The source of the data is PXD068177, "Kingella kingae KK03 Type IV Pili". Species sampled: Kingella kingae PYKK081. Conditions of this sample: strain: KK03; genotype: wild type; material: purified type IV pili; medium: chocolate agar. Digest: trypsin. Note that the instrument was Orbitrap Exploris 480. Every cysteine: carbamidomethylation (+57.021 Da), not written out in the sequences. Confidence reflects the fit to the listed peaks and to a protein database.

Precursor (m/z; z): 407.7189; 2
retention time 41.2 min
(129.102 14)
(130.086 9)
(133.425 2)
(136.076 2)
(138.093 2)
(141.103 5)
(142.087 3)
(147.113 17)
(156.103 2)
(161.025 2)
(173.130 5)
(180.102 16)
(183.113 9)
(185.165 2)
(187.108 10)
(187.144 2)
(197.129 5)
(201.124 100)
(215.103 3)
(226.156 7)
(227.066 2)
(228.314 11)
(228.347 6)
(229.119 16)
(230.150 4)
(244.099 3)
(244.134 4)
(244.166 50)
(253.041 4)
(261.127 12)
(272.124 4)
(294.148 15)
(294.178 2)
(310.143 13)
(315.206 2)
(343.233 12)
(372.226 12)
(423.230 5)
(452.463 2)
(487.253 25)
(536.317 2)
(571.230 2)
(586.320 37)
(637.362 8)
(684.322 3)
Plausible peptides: {"DLVDGAPK": "99%"}
Mods: none; Molecular formula: C35H59N9O13; Monoisotopic mass: 813.4232 Da; Mass error: +0.0 ppm; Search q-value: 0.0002; Source protein: Large ribosomal subunit protein bL12 (rplL, A0AAX2J1S2); Residues: 88-95; Organism: Kingella kingae; Measured neutral mass: 813.423 Da; Order not shown by the fragments: D1-L2
Peak identities: 147.113 y(1)+; 244.166 y(2)+; 315.206 y(3)+; 372.226 y(4)+; 487.253 y(5)+; 244.134 y(5)++; 586.320 y(6)+; 229.119 b(2)+; 129.102 y(1)-H2O+; 130.086 y(1)-NH3+; 226.156 y(2)-H2O+; 201.124 a(2)+; 187.108 int VD-CO; 215.103 int VD; 272.124 int VDG